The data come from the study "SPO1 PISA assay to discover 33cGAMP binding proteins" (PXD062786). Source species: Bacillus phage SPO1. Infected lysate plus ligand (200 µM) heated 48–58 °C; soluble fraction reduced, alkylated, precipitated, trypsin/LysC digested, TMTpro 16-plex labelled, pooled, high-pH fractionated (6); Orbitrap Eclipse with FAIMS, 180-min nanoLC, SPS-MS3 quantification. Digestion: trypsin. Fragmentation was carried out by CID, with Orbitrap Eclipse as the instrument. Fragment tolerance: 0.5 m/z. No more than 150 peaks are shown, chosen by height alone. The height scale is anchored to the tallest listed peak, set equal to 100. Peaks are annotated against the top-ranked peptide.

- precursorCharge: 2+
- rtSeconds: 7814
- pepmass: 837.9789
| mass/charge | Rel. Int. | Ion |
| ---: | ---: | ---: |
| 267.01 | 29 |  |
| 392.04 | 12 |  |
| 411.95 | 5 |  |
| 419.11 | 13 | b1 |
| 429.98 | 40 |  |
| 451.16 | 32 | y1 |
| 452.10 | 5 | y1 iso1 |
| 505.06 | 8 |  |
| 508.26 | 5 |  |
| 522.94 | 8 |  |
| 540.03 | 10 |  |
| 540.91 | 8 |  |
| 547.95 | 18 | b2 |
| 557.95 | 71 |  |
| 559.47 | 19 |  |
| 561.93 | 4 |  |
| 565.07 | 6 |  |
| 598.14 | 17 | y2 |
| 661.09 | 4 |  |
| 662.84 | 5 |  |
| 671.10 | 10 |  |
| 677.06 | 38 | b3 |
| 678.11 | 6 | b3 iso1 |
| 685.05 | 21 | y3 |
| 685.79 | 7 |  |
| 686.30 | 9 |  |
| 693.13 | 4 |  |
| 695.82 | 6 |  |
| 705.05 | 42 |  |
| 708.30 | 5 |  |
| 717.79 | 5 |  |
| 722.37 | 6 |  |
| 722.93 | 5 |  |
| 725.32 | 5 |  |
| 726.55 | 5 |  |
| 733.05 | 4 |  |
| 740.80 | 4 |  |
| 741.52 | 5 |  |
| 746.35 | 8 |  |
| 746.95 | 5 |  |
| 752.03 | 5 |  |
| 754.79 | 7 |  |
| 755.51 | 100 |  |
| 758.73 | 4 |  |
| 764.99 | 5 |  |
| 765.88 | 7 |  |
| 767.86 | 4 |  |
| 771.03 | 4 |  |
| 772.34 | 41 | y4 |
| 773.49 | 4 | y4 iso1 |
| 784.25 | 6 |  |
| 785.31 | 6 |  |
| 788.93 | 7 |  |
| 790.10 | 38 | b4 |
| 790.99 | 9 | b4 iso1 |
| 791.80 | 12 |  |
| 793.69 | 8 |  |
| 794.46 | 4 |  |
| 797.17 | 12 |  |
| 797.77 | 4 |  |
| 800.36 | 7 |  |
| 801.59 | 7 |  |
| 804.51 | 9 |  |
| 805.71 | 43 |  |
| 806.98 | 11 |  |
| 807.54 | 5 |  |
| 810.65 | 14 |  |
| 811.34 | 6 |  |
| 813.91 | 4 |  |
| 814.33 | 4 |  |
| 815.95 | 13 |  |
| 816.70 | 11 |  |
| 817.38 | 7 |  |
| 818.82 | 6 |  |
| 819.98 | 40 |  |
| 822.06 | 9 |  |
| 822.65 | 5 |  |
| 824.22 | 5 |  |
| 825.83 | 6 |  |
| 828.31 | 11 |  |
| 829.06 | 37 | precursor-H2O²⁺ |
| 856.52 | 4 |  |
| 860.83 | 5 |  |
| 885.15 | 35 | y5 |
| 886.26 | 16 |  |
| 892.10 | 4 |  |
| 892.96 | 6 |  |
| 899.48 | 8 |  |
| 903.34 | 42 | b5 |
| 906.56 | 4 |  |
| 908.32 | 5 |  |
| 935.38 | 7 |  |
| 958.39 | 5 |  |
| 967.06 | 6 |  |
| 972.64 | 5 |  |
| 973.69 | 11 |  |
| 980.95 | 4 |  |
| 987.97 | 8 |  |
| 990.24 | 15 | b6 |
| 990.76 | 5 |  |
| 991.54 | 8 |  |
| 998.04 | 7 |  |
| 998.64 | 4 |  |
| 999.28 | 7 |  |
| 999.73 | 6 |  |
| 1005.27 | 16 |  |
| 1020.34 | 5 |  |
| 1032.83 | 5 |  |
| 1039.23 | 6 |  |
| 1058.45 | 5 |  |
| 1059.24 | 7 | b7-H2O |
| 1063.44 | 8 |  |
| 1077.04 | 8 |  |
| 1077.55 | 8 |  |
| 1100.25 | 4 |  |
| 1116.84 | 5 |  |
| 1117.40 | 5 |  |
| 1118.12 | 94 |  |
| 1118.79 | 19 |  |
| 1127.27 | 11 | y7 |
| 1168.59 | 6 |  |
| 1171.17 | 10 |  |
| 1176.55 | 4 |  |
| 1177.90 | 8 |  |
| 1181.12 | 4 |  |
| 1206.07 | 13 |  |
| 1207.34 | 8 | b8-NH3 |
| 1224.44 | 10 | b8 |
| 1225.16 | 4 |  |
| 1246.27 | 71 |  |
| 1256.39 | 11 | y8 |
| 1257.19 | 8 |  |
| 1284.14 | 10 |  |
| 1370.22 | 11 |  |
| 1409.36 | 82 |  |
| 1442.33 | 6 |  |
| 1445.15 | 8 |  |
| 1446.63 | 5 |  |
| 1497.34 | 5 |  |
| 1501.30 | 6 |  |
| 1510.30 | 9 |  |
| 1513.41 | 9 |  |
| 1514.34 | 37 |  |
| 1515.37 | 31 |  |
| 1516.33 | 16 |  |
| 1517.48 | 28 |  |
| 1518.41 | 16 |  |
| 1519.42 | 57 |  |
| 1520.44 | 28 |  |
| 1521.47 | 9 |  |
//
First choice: [+304.2071]-NEEILSSFK[+304.2071] [secure, 99%]
Modifications: a TMTpro tag on the N-terminus and a TMTpro tag on K9
Elemental formula: C63[13C]14H125N13[15N]4O23
Theoretical neutral mass: 1673.9485 Da
Error: -3.2 ppm
Intensity explained: 21%
Bonds covered: 8 of 8
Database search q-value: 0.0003
Observed mass: 1673.943 Da
Stretches of unproven order: none